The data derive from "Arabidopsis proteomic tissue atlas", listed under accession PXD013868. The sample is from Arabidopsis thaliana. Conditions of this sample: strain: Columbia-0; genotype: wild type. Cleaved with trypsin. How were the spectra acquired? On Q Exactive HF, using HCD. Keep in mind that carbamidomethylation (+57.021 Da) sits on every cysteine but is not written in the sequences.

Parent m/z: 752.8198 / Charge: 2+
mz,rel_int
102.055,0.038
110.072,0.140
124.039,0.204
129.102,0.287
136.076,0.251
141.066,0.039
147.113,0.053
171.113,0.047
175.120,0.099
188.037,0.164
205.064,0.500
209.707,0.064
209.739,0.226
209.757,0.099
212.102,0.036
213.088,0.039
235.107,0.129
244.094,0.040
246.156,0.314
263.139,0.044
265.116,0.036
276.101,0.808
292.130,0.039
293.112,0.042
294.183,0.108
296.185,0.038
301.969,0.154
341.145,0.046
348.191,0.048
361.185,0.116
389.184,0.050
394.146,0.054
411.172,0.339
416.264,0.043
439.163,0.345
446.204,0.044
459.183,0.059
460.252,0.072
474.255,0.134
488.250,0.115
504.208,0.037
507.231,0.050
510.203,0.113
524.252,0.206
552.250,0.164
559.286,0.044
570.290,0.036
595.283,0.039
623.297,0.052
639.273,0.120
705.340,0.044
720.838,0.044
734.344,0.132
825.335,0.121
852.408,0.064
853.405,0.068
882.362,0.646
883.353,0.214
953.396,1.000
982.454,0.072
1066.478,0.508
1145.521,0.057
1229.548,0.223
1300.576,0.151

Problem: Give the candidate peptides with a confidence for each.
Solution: GM(+15.99)AYIAGGEYDDAR (prob. 99%)

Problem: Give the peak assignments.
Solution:
mz,ion
102.055,imm(E)
136.076,imm(Y)
141.066,b2-CH4SO
175.120,y1
205.064,b2
212.102,b3-CH4SO
235.107,internal AY
244.094,internal GGE
246.156,y2
265.116,internal EY-CO
276.101,b3
293.112,internal EY
348.191,internal AYI
361.185,y3
411.172,a4
439.163,b4
459.183,y4-NH3
488.250,b5-CH4SO
524.252,a5
552.250,b5
559.286,b6-CH4SO
623.297,b6
639.273,y5
825.335,y7
882.362,y8
953.396,y9
1066.478,y10
1229.548,y11
1300.576,y12

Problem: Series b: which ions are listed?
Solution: b2, b3, b4, b5 and b6.

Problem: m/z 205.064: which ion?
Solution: m/z 205.064 is identified as b2, representing the first 2 residues (GM), charge 1+.

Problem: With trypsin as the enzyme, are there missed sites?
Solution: Missed cleavages: none.